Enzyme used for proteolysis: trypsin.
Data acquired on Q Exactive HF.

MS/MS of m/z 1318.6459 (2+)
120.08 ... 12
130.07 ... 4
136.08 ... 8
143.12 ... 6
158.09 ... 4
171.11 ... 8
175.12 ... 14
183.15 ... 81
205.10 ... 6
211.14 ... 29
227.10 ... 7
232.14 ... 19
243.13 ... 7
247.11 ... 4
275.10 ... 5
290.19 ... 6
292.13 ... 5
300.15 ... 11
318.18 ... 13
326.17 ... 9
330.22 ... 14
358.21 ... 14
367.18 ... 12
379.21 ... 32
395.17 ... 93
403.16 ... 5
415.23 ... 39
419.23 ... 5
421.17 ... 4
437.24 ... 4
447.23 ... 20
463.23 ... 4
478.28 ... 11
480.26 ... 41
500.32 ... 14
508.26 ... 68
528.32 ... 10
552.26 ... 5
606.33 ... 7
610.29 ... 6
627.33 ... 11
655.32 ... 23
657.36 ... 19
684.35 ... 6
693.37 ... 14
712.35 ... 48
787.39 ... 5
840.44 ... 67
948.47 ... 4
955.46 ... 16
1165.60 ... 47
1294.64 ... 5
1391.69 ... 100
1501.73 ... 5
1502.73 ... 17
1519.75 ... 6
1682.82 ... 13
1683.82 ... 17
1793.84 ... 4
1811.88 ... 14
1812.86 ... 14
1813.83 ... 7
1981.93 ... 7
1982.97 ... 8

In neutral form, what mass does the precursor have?
2635.277 Da, the result of (m/z minus 1.00728) times 2.

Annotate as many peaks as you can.
mz,ion
175.12,y1
232.14,y2
379.21,y3
478.28,y4
606.33,y5
693.37,y6
840.44,y7
955.46,y8
1165.60,y10
1294.64,y11
1391.69,y12
1519.75,y13
1682.82,y14
395.17,b3
508.26,b4
655.32,b5
712.35,b6
158.09,y1-NH3
1501.73,y13-H2O
1502.73,y13-NH3
1793.84,y15-H2O
367.18,a3
480.26,a4
627.33,a5
684.35,a6
143.12,int. GI-CO
171.11,int. GI
183.15,int. PI-CO
205.10,int. FG
211.14,int. PI
227.10,int. PE
243.13,int. IE
292.13,int. YQ
300.15,int. GIE
318.18,int. IFG
326.17,int. PID
358.21,int. PIF
403.16,int. EYQ-H2O
415.23,int. PIFG
421.17,int. EYQ
437.24,int. PEPI
447.23,int. FGIE
528.32,int. PIFGI
552.26,int. PEPID
657.36,int. PIFGIE
120.08,imm F
136.08,imm Y
1683.82,y14 iso1

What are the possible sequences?
  [Gln->pyro-Glu]-QWPIFGIEYQPEPIDFSQVFGR - 0.99